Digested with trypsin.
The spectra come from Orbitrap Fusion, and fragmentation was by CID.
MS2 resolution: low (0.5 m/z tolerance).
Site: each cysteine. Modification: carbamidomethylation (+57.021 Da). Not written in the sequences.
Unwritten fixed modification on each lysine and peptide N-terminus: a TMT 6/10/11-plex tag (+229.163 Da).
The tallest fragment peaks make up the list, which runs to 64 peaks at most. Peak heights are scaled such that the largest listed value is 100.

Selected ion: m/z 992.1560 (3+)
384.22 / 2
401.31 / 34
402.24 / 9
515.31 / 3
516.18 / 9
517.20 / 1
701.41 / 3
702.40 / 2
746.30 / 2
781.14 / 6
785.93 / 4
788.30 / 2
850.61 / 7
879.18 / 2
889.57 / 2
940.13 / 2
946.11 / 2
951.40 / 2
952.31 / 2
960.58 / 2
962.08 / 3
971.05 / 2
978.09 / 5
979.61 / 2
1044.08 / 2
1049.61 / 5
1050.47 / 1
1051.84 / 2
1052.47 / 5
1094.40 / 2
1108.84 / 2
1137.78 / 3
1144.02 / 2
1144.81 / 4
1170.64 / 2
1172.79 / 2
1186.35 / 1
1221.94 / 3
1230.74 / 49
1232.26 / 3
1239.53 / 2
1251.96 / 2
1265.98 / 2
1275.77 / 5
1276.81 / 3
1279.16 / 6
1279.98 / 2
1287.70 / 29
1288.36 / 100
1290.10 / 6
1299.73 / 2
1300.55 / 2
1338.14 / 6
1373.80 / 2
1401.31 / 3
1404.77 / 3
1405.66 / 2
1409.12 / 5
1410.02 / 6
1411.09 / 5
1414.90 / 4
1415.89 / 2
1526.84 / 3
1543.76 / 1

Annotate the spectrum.
401.31 = y3; 516.18 = y4; 1414.90 = y13; 785.93 = y14++; 850.61 = y15++; 1137.78 = y20++; 1230.74 = y21++; 515.31 = b3; 701.41 = b4; 1049.61 = b7; 1275.77 = b9; 1404.77 = b10; 781.14 = b11++; 1108.84 = b17++; 1172.79 = b19++; 1299.73 = y12-H2O; 517.20 = y4 13C; 702.40 = b4 13C; 1050.47 = b7 13C; 1276.81 = b9 13C; 1300.55 = y12-H2O 13C; 1405.66 = b10 13C; 1415.89 = y13 13C

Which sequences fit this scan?
ATLWSTCPEERPVFAQIAGDDPER (confidence 99%)